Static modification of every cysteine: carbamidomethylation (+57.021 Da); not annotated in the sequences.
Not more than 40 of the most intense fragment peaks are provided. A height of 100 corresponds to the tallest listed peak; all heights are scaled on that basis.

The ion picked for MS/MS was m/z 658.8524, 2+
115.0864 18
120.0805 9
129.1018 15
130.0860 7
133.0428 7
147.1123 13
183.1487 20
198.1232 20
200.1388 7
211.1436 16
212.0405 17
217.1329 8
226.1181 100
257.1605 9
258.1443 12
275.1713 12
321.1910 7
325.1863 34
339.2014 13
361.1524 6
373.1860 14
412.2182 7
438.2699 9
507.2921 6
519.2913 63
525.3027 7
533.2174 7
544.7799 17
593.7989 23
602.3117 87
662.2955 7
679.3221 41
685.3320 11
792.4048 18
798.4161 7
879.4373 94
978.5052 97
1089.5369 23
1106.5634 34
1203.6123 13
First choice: IPQVSICPFQK (0.99)
Mods: only the fixed ones | Elemental formula: C60H97N15O16S | Calculated mass: 1315.6958 Da | Mass error: -4.2 ppm | Cleavages seen: 9 of 10 | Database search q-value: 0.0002 | Peptide ends: one end was not made by the enzyme
Assignments: {"226.12": "internal-PQ", "978.51": "y8", "879.44": "y7", "602.31": "y10 2+", "519.29": "y4", "679.32": "y5", "325.19": "internal-PQV", "1106.56": "y9", "1089.54": "y9-NH3", "593.80": "y10-NH3 2+", "183.15": "a2", "198.12": "internal-PQ-CO", "792.40": "y6", "544.78": "y9-H2O 2+", "211.14": "b2", "129.10": "y1-H2O", "373.19": "internal-PFQ", "339.20": "b3", "147.11": "y1", "1203.61": "y10", "275.17": "y2", "258.14": "y2-NH3", "685.33": "internal-PQVSIC", "257.16": "y2-H2O", "120.08": "immonium F", "438.27": "b4", "525.30": "b5", "798.42": "b7", "133.04": "immonium C(cam)", "662.30": "y5-NH3", "321.19": "b3-H2O", "130.09": "y1-NH3", "412.22": "internal-PQVS", "533.22": "internal-CPFQ", "361.15": "internal-SIC", "507.29": "b5-H2O"}

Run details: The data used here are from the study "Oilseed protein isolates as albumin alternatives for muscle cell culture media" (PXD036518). Recorded for this sample: organism: Brassica napus; material: rapeseed protein isolate; extract: alkaline extraction, acid precipitation, soluble at pH 7.2, ultrafiltration 3 kDa. Proteolysis was carried out with trypsin. Instrument = Orbitrap Exploris 480; fragmentation = HCD.